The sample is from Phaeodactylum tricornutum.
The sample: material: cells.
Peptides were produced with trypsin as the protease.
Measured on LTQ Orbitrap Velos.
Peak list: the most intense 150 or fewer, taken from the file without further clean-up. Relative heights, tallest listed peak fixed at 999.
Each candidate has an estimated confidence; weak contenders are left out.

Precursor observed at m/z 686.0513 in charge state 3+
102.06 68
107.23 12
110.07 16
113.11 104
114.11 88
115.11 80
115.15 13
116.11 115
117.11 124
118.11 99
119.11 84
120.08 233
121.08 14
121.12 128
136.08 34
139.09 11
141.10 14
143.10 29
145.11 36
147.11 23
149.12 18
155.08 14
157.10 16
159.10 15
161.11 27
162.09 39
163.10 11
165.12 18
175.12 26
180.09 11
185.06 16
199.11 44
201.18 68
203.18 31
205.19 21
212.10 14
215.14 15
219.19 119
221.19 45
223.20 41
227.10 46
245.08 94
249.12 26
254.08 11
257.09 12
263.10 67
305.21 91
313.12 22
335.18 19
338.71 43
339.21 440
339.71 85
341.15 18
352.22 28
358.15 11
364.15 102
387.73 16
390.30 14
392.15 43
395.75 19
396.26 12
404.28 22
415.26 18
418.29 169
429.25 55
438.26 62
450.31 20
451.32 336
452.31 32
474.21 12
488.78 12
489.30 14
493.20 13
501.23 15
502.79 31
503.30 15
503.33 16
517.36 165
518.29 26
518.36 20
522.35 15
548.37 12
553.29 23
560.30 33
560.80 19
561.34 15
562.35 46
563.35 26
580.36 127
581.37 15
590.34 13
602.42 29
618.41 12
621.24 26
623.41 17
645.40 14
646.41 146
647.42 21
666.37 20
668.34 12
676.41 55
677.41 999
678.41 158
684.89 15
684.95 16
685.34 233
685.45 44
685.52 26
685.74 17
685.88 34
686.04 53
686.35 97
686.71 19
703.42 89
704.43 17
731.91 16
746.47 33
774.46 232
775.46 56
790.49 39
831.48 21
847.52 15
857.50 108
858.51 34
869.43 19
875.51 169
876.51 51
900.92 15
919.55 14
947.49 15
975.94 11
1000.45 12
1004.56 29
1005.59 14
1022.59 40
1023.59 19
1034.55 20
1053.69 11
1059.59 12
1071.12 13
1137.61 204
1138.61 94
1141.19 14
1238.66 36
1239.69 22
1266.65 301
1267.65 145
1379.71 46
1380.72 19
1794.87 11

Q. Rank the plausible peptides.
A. (+304.21)-LVEGATFDELPQ(+0.98)K(+304.21) (99%)

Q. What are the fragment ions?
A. [(102.06, "imm. E"), (113.11, "reporter ion"), (114.11, "reporter ion"), (115.11, "reporter ion"), (116.11, "reporter ion"), (117.11, "reporter ion"), (118.11, "reporter ion"), (119.11, "reporter ion"), (121.12, "reporter ion"), (199.11, "int. PQ(+0.98)-28"), (227.10, "int. PQ(+0.98)"), (245.08, "int. DE"), (249.12, "int. TF"), (263.10, "int. FD"), (305.21, "whole tag"), (339.21, "y3^2"), (339.71, "y3^2 iso1"), (364.15, "int. TFD"), (390.30, "a1"), (392.15, "int. FDE"), (395.75, "y4^2"), (418.29, "b1"), (451.32, "y1"), (452.31, "y1 iso1"), (517.36, "b2"), (518.36, "b2 iso1"), (562.35, "y2-18"), (580.36, "y2"), (618.41, "a3"), (646.41, "b3"), (677.41, "y3"), (678.41, "y3 iso1"), (703.42, "b4"), (704.43, "b4 iso1"), (746.47, "a5"), (774.46, "b5"), (775.46, "b5 iso1"), (790.49, "y4"), (847.52, "a6"), (857.50, "b6-18"), (858.51, "b6-18 iso1"), (875.51, "b6"), (876.51, "b6 iso1"), (1004.56, "b7-18"), (1022.59, "b7"), (1023.59, "b7 iso1"), (1137.61, "b8"), (1138.61, "b8 iso1"), (1266.65, "b9"), (1267.65, "b9 iso1"), (1379.71, "b10"), (1380.72, "b10 iso1")]

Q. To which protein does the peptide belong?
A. ATP synthase subunit gamma, mitochondrial (PHATRDRAFT_18398, B7FTE2), residues 80 to 92.